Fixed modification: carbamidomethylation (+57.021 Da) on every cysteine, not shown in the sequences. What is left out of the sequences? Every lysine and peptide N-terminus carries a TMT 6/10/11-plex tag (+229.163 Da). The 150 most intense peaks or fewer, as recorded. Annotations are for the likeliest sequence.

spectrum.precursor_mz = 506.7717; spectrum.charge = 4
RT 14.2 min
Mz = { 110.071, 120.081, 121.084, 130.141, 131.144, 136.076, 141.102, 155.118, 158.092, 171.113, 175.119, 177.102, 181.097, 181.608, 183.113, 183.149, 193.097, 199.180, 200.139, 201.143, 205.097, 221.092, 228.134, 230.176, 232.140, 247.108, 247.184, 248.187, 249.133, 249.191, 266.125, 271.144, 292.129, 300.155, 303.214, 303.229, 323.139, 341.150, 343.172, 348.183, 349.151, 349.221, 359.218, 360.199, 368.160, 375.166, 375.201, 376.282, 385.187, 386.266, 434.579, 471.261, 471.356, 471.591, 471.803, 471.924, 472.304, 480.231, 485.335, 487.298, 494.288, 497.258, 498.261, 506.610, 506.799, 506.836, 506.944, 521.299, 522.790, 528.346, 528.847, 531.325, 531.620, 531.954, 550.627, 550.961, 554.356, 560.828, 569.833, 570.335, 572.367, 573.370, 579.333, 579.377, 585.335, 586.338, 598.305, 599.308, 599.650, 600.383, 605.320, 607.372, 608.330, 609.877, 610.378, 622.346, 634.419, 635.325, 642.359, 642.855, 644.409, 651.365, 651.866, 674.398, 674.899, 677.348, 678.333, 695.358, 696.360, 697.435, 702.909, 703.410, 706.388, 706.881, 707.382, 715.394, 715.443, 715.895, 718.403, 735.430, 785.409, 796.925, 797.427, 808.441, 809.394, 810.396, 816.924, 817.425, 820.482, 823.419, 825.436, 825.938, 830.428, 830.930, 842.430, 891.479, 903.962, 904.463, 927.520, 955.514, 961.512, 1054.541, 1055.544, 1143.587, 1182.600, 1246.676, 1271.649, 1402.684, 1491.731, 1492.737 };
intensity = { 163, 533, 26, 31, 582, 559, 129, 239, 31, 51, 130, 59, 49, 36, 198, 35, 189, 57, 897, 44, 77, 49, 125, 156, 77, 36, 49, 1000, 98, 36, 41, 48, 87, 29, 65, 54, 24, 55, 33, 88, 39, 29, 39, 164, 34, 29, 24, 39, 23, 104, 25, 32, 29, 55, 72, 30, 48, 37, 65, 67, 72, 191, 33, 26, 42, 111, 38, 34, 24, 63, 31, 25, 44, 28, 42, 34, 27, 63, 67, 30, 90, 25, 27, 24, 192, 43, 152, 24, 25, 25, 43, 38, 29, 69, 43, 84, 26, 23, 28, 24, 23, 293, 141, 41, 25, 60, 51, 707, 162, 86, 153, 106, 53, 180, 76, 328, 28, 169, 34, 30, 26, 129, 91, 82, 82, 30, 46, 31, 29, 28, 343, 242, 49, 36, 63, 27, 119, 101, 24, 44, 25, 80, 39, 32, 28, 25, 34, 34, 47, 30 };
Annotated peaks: 175.119 y1, 232.140 y2, 360.199 y3, 497.258 y4, 249.133 y4 2+, 598.305 y5, 695.358 y6, 348.183 y6 2+, 808.441 y7, 158.092 y1-NH3, 343.172 y3-NH3, 480.231 y4-NH3, 677.348 y6-H2O, 678.333 y6-NH3, 891.479 y8-H2O, 1054.541 y9-H2O, 1182.600 y10-H2O, 1402.684 y12-H2O, 349.151 internal-GYQ, 368.160 internal-FGY, 110.071 H immonium, 120.081 F immonium, 136.076 Y immonium, 130.141 reporter, 131.144 reporter, 121.084 F immonium 13C, 498.261 y4 13C, 599.308 y5 13C, 696.360 y6 13C, 1055.544 y9-H2O 13C
Leading candidate: NIFGYQYTIPTHQGR (confidence 99%)
PTMs: only the fixed ones; Elemental formula: C90[13C]4H139N24[15N]O25; Theoretical neutral mass: 2023.0478 Da; Mass error: +4.9 ppm; Cleavages seen: 7 of 14; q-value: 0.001; From protein: Tryptophanase (tnaA, Q8XB34); Position in protein: 89-103

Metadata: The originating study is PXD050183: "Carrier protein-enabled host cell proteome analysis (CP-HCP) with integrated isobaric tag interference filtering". Sample from Escherichia coli. The enzyme used for digestion was trypsin. Instrument and fragmentation method: Orbitrap Fusion, HCD.